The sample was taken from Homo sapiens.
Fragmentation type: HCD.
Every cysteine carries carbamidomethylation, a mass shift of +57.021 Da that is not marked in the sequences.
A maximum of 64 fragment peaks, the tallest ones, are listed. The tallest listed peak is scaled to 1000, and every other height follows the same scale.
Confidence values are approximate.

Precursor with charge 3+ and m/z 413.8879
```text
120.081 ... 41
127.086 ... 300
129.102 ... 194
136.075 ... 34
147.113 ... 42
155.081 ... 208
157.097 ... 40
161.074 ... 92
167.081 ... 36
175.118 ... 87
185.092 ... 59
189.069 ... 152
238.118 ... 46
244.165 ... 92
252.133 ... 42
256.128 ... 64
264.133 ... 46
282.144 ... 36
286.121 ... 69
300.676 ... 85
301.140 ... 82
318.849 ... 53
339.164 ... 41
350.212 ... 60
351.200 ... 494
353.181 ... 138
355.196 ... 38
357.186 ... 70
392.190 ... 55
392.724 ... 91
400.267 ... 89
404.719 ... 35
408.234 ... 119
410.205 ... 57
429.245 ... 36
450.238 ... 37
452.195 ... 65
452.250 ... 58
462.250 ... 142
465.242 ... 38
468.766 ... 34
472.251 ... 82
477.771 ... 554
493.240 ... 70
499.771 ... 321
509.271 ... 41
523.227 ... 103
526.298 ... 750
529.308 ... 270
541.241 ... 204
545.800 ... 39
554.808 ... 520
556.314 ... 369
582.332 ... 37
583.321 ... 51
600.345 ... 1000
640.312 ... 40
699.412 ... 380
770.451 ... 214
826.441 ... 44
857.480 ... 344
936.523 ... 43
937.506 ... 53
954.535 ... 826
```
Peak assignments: y1 (147.113), y2 (244.165), y3 (400.267), y4 (529.308), y5 (600.345), y5²⁺ (300.676), y6 (699.412), y6²⁺ (350.212), y7 (770.451), y8 (857.480), y8²⁺ (429.245), y9 (954.535), y9²⁺ (477.771), y9³⁺ (318.849), y10²⁺ (526.298), y10³⁺ (351.200), y11²⁺ (554.808), b2 (189.069), b3 (286.121), b6 (541.241), b7 (640.312), y1-H2O (129.102), y5-H2O (582.332), y5-NH3 (583.321), y9-H2O (936.523), y9-NH3 (937.506), y9-H2O²⁺ (468.766), y11-H2O²⁺ (545.800), b5-H2O (452.195), b6-H2O (523.227), a2 (161.074), internal-GP-CO (127.086), internal-GP (155.081), internal-PS-CO (157.097), internal-PS-H2O (167.081), internal-PS (185.092), internal-PSA-H2O (238.118), internal-GPP (252.133), internal-PSA (256.128), internal-PPS-H2O (264.133), internal-PPS (282.144), internal-GPPS (339.164), internal-PPSA (353.181), internal-PSAV (355.196), internal-AER (357.186), internal-PPSAV (452.250)
Candidate: MGPPSAVAERPK [99%]
Modified residues: none
Chemical formula: C53H90N16O16S
Calculated mass: 1238.6441 Da
Bonds covered: 11 of 11
Protein: E3 ubiquitin-protein ligase Jade-2 (JADE2, Q9NQC1)
Protein positions: 729-740
Species: Homo sapiens
Precursor neutral mass: 1238.642 Da
Order not shown by the fragments: none